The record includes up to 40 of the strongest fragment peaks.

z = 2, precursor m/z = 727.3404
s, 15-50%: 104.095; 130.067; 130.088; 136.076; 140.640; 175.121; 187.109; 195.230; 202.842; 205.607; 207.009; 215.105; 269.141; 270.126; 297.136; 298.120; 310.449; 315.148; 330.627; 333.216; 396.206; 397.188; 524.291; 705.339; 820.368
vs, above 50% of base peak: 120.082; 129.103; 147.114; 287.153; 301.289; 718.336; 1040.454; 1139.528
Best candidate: QWVGYDDQESVK
P(correct): 99%
Elemental formula: C64H92N16O23
Backbone bonds with an ion: 6 of 11
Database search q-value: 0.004
Protein's organism: Homo sapiens
Neutral mass: 1452.666 Da
Specificity: one end was not made by the enzyme
Order not fixed by the main ion series: Q1-W2, G4-Y5, D7-E9, S10-V11
Assignments: y1-H2O = 129.103 | y1-NH3 = 130.088 | imm. Y = 136.076 | y1 = 147.114 | internal-SV = 187.109 | a2 = 287.153 | b2-H2O = 297.136 | b2-NH3 = 298.120 | b2 = 315.148 | y3 = 333.216 | b3-H2O = 396.206 | b3-NH3 = 397.188 | y6 = 705.339 | prec-H2O++ = 718.336 | y7 = 820.368 | y9 = 1040.454 | y10 = 1139.528

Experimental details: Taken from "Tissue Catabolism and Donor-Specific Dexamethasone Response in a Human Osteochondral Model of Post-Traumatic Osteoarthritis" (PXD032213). Source species: Homo sapiens. Sample conditions: material: explant culture medium; clinical group: normal (Collins grade 0-1); treatment: mechanical injury + TNF-alpha/IL-6/sIL-6R; dose: 60% strain impact; 25 ng/mL TNF-alpha + 50 ng/mL IL-6 + 250 ng/mL sIL-6R; time: pooled medium days 3-21; medium: low-glucose phenol red-free DMEM. enzyme=trypsin. MS/MS on Q Exactive HF-X, fragmentation by HCD.